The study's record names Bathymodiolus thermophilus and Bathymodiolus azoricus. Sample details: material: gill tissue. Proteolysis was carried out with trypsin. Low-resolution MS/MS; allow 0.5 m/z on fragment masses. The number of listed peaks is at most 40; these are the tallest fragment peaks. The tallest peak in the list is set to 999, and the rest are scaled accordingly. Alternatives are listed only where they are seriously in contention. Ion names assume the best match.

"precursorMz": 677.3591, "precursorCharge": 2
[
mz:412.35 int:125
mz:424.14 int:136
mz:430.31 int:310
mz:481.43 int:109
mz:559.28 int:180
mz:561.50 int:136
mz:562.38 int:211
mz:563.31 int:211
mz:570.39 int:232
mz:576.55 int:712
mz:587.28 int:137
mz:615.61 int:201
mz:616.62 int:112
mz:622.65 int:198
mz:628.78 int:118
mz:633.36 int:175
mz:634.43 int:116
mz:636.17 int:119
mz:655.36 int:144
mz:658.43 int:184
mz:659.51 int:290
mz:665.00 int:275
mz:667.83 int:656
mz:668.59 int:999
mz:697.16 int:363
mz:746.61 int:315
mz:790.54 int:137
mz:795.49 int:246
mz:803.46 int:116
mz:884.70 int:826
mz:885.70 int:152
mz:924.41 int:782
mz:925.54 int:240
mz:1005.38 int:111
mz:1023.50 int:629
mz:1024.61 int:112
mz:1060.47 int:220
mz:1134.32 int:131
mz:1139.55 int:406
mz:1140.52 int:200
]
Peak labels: b4 at 430.31, b9^2+ at 481.43, b5 at 559.28, y5 at 563.31, y10^2+ at 576.55, precursor-H2O^2+ at 668.59, y7 at 795.49, y8 at 924.41, y8 iso1 at 925.54, y9 at 1023.50, y9 iso1 at 1024.61, b10 at 1060.47
Match: SDKVETMVAVFK, 99%
Modified residues: none; Precursor error: +2.0 ppm; Matched intensity: 43%; Order not shown by the fragments: S1-D2, T6-M7, V8-A9, F11-K12